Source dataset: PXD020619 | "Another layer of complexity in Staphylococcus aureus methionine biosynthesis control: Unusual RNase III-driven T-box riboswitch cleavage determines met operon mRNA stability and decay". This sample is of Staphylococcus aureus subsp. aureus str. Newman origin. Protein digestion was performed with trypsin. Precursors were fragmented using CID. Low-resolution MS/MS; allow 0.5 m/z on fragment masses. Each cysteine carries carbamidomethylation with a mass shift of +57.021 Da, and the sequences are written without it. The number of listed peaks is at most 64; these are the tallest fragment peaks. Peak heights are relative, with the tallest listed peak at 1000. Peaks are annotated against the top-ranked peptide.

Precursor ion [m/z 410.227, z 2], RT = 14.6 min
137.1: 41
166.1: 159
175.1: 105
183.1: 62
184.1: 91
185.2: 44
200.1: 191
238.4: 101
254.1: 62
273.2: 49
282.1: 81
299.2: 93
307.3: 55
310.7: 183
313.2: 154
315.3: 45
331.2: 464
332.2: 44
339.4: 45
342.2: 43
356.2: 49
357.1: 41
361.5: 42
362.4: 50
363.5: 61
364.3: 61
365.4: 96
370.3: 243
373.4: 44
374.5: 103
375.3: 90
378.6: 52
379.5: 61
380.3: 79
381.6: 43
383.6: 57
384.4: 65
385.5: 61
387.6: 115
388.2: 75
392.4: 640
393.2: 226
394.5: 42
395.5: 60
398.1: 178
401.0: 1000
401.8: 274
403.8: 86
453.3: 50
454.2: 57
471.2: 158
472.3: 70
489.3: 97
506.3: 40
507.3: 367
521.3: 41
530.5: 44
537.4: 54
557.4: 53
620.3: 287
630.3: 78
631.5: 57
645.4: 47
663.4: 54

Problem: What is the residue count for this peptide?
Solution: 8 residues.

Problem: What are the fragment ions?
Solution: 185.2 is y1 +R(+10) | 299.2 is y3 +GG | 370.3 is y4 +A | 507.3 is y5 +H | 620.3 is y6 +I | 310.7 is y6^2 | 200.1 is b2 +AQ | 313.2 is b3 +I | 521.3 is b5 +HA | 282.1 is y3-NH3 | 489.3 is y5-H2O | 183.1 is b2-NH3 | 401.0 is prec-H2O^2

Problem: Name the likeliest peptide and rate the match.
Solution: AQIHAGGR(+10)
Confidence in the match: 99%

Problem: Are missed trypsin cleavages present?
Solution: No missed sites.

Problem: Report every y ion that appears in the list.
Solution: y1, y3, y4, y5 and y6.

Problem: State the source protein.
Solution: Succinate--CoA ligase [ADP-forming] subunit beta (sucC, A6QGE5), residues 47 to 54.